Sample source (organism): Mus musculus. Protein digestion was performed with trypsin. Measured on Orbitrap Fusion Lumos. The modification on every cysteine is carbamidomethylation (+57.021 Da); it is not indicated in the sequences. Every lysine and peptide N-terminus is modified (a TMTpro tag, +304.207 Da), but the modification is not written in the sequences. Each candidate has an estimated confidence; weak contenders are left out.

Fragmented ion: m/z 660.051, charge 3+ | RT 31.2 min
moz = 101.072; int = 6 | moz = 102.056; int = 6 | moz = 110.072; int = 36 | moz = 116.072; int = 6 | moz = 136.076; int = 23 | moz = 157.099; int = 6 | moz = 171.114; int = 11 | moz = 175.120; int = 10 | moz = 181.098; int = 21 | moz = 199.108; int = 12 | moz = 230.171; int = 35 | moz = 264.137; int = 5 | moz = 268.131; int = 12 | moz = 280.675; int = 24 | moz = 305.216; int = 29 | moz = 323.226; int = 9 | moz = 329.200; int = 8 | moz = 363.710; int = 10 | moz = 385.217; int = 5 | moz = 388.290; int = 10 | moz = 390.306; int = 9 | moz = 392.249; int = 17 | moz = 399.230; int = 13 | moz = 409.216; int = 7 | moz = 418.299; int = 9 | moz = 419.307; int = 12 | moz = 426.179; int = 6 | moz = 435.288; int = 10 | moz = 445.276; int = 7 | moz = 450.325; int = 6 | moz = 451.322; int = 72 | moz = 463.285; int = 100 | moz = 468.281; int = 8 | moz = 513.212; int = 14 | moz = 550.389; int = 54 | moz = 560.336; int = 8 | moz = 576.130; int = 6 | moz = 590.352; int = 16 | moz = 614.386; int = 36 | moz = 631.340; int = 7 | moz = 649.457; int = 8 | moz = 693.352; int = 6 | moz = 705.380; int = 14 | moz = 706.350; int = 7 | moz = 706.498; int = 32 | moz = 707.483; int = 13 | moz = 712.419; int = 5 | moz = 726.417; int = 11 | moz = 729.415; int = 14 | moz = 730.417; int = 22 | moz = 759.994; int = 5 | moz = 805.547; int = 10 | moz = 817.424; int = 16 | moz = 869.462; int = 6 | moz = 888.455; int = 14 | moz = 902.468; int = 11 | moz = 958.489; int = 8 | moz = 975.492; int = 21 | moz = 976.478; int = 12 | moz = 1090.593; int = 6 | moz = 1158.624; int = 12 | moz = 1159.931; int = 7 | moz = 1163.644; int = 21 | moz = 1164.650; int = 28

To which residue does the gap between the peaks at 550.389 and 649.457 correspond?
gap=99.068; residue=valine (V); residue mass=99.068

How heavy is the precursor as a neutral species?
Applying (m/z − 1.00728) × 3 yields 1977.131 Da.

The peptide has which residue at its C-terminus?
Lysine, i.e. K.

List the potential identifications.
SAPPCASPTVGVVK (prob. 0.99)

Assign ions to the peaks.
m/z 463.285: b(2)+
m/z 451.322: y(1)+
m/z 550.389: y(2)+
m/z 305.216: whole tag
m/z 975.492: b(7)+
m/z 392.249: b(1)+
m/z 817.424: b(5)+
m/z 888.455: b(6)+
m/z 513.212: int PPCAS
m/z 805.547: y(5)+
m/z 435.288: a(2)+
m/z 649.457: y(3)+
m/z 560.336: b(3)+
m/z 445.276: b(2)-H2O+
m/z 426.179: int APPC

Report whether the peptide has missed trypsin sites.
Count: 0.

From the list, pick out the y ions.
y1, y2, y3 and y5.